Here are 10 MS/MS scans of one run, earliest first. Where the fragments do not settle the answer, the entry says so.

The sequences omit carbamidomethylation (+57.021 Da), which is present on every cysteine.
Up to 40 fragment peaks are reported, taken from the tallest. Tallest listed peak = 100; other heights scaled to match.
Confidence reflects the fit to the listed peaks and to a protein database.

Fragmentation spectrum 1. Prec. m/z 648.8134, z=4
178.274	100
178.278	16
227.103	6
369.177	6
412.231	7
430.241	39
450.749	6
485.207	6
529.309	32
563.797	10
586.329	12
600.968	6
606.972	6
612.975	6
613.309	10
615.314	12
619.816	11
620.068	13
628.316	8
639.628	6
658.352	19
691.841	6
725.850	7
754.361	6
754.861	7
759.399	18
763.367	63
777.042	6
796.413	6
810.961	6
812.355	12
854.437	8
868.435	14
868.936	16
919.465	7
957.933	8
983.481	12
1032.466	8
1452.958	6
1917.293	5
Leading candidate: RREHLHAPEEGS[Phospho]SGPLTEVGTPR
Reliability: 0.60
Other contenders: RREHLHAPEEGSS[Phospho]GPLTEVGTPR (0.30)
Annotated peaks (first sequence): internal-PE 227.103, y4-H2O 412.231, y4 430.241, b7²⁺ 450.749, y5 529.309, b9²⁺ 563.797, b10²⁺ 628.316, y6 658.352, y7 759.399, b14-H3PO4²⁺ 763.367, b14²⁺ 812.355, b16-H3PO4²⁺ 868.435, b16-H3PO4²⁺ isotope 868.936, b18-H3PO4²⁺ 983.481, b18²⁺ 1032.466

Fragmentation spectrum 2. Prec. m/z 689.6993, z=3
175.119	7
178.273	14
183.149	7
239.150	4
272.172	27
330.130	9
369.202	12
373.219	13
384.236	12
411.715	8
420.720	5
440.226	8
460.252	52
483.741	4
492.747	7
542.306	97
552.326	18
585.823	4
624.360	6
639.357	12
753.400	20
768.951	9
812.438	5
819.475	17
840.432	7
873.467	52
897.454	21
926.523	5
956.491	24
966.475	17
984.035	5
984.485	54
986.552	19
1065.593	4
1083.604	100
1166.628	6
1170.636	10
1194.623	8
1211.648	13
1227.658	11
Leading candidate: no confident match

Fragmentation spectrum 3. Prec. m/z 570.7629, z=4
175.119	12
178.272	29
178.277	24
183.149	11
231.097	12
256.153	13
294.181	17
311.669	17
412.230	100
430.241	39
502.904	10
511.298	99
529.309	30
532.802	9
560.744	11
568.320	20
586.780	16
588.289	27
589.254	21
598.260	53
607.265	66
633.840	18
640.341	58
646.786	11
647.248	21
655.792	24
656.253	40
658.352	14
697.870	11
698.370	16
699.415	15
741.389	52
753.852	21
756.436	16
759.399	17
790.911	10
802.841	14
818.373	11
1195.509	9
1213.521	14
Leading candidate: EHLHAPEEGS[Phospho]SGPLTEVGTPR
Reliability: 0.55
Other contenders: EHLHAPEEGSS[Phospho]GPLTEVGTPR (0.35)
Annotated peaks (first sequence): y1 175.119, internal-TE 231.097, y5-H2O²⁺ 256.153, y4-H2O 412.230, y4 430.241, y5-H2O 511.298, y5 529.309, b5 588.289, b12-H3PO4²⁺ 607.265, y6-H2O 640.341, b12-H2O²⁺ 647.248, b13-H3PO4²⁺ 655.792, b12²⁺ 656.253, y6 658.352, y7-H2O 741.389, y7 759.399, b15-H2O²⁺ 802.841, b12-H3PO4 1213.521

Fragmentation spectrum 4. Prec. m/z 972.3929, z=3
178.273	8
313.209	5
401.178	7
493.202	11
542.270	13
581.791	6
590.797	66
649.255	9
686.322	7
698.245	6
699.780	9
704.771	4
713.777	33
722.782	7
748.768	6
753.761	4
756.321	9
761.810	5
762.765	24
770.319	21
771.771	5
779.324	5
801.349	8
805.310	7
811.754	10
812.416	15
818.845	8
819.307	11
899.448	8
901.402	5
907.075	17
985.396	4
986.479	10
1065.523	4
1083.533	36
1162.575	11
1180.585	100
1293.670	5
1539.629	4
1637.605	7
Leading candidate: RREEDDS[Phospho]DS[Phospho]ENELPPSSPQQHFR
Reliability: 0.99
Explained intensity: 69% | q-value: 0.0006 | Residues the ladder does not order: E3-D5, S7-E12, P18-R23
Annotated peaks: b2 313.209, b6²⁺ 401.178, b8-H3PO4²⁺ 493.202, y9²⁺ 542.270, y10-H2O²⁺ 581.791, y10²⁺ 590.797, b5 686.322, b11-H3PO4²⁺ 698.245, b12-H3PO4²⁺ 762.765, b6 801.349, b12²⁺ 811.754, y6 812.416, b13-H3PO4²⁺ 819.307, y7 899.448, b8-H3PO4 985.396, y8 986.479, y9-H2O 1065.523, y9 1083.533, y10-H2O 1162.575, y10 1180.585, y11 1293.670, b13-H3PO4 1637.605

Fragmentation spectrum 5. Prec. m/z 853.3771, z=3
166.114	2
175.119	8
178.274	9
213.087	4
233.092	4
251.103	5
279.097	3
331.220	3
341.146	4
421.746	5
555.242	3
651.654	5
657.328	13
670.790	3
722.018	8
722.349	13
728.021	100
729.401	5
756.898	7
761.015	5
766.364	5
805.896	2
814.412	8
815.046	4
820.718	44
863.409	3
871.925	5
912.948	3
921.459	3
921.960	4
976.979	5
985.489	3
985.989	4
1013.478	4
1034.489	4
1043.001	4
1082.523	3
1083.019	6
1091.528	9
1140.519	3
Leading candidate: YDPDQVDDREQQELS[Phospho]LSERR
Reliability: 0.60
Other contenders: YDPDQVDDREQQELSLS[Phospho]ERR (0.40)
Annotated peaks (first sequence): y2²⁺ 166.114, y1 175.119, a2 251.103, b2 279.097, y2 331.220, internal-PDQ 341.146, y7-H3PO4²⁺ 421.746, internal-PDQVD 555.242, y6-H3PO4 729.401, y12-H3PO4²⁺ 756.898, y12²⁺ 805.896, y13-H3PO4²⁺ 814.412, prec-H3PO4³⁺ 820.718, y13²⁺ 863.409, y14-H3PO4²⁺ 871.925, y15-H3PO4²⁺ 921.459, y15-H3PO4²⁺ isotope 921.960, y16-H3PO4²⁺ 985.489, y16-H3PO4²⁺ isotope 985.989, y16²⁺ 1034.489, y17-H3PO4²⁺ 1043.001, y18-H3PO4²⁺ 1091.528, y18²⁺ 1140.519

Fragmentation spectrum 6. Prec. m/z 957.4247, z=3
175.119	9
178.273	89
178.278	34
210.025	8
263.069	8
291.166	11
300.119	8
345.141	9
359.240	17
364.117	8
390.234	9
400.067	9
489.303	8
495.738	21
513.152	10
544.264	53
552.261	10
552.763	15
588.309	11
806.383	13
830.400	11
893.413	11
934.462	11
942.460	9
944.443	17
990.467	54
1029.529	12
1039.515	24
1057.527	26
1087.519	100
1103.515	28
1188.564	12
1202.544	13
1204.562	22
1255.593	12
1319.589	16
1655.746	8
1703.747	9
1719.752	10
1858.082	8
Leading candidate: TNEIRSENLM[Oxidation]DTTM[Oxidation]DPPSSMNDALR
Reliability: 0.99
Explained intensity: 62% | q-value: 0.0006 | Residues the ladder does not order: T1-E3, I4-E7, T12-M14, S19-M20, N21-D22, A23-L24
Annotated peaks: y1 175.119, internal-M[Oxidation]D 263.069, b3 345.141, y3 359.240, internal-M[Oxidation]DT 364.117, y9²⁺ 495.738, y10²⁺ 544.264, y5 588.309, y7 806.383, b7 830.400, y8 893.413, b8 944.443, y9 990.467, a9 1029.529, b9-H2O 1039.515, b9 1057.527, y10 1087.519, y11 1202.544, b10 1204.562, b11-CH4SO 1255.593, b11 1319.589, b15-CH4SO 1719.752

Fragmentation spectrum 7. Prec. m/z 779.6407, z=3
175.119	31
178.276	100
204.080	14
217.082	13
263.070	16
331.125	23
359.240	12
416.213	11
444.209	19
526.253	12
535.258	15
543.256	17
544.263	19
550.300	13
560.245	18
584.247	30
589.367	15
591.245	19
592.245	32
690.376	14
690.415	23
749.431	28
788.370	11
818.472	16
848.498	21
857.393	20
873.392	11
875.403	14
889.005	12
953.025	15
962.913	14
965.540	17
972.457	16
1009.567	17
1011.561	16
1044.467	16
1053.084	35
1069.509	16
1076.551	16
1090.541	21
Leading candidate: SENLM[Oxidation]DTTM[Oxidation]DPPSS[Phospho]MNDALR
Reliability: 0.90
Explained intensity: 29% | Residues the ladder does not order: S1-E2, D6-D10, P11-D17, A18-L19
Annotated peaks: y1 175.119, b2 217.082, b3 331.125, y3 359.240, a4 416.213, b4 444.209, y10-H3PO4²⁺ 535.258, y10²⁺ 584.247, b5 591.245, y7-H3PO4 788.370, y8-H3PO4 875.403, y9-H3PO4 972.457, y10-H3PO4 1069.509

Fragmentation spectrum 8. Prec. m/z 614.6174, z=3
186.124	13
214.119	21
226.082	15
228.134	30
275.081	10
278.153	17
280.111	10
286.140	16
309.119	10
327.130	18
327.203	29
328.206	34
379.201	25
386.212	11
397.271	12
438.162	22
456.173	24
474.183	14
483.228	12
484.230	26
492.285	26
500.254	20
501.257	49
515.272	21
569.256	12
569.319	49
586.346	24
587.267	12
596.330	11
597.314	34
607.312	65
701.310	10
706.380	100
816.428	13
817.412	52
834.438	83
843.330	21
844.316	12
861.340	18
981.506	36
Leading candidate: ENTELNCFQVDLTMK
Reliability: 0.99
Explained intensity: 59% | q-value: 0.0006 | Residues the ladder does not order: E1-E4, M14-K15
Annotated peaks: b2-H2O 226.082, internal-LN 228.134, internal-NC 275.081, y2 278.153, b3-H2O 327.130, y3 379.201, b4-H2O 456.173, b4 474.183, y4 492.285, b5-H2O 569.256, b5 587.267, y5 607.312, b6 701.310, y6 706.380, y7-H2O 816.428, y7-NH3 817.412, y7 834.438, b7-H2O 843.330, b7-NH3 844.316, b7 861.340, y8 981.506

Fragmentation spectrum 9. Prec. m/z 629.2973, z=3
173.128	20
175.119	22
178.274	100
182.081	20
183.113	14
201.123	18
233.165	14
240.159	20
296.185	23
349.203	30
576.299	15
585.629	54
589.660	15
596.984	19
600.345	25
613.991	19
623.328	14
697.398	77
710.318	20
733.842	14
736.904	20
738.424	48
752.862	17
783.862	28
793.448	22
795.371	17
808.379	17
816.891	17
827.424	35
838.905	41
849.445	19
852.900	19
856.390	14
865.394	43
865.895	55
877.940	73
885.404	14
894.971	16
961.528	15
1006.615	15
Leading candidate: no peptide assigned

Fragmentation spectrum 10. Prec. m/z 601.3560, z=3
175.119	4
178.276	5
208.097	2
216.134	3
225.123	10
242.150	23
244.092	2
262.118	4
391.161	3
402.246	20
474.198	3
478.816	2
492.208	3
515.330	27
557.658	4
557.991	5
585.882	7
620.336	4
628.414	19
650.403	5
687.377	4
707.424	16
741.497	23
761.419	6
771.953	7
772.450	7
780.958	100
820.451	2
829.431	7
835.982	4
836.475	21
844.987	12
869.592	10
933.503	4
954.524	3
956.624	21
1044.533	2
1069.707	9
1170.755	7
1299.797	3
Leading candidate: LQFNETLSKLILGGLR
Reliability: 0.99
Explained intensity: 88% | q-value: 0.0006 | Residues the ladder does not order: G13-L15
Annotated peaks: y1 175.119, internal-SK 216.134, b2-NH3 225.123, b2 242.150, internal-NE 244.092, internal-FN 262.118, internal-FNE 391.161, y4 402.246, y9²⁺ 478.816, internal-FNET 492.208, y5 515.330, y11²⁺ 585.882, y6 628.414, y12²⁺ 650.403, y13²⁺ 707.424, y7 741.497, y14-H2O²⁺ 771.953, y14-NH3²⁺ 772.450, y14²⁺ 780.958, y15-H2O²⁺ 835.982, y15-NH3²⁺ 836.475, y15²⁺ 844.987, y8 869.592, y9 956.624, b9-NH3 1044.533, y10 1069.707, y11 1170.755, y12 1299.797

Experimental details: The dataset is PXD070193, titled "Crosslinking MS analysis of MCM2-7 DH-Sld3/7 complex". The biological material was derived from Saccharomyces cerevisiae. Crosslinking mass spectrometry was used to check the 3D organisation of the phosphorylated MCM2-7 double hexamer bound to Sld3-Sld7, especially the flexible Sld3/7 regions, in support of cryo-EM models. A single BS3-crosslinked preparation was digested and fractionated by size exclusion chromatography, and each fraction was analysed by LC-MS/MS, with some fractions injected twice. Sample details: run type: fraction series; material: purified MCM2-7 double hexamer-Sld3/Sld7 protein complex; treatment: BS3 crosslinking; dose: 5 mM BS3; extract: tryptic peptides, size exclusion enriched crosslinked peptides; fraction: SEC fraction 9. Protein digestion was performed with trypsin. Instrument for these spectra: Orbitrap Fusion Lumos.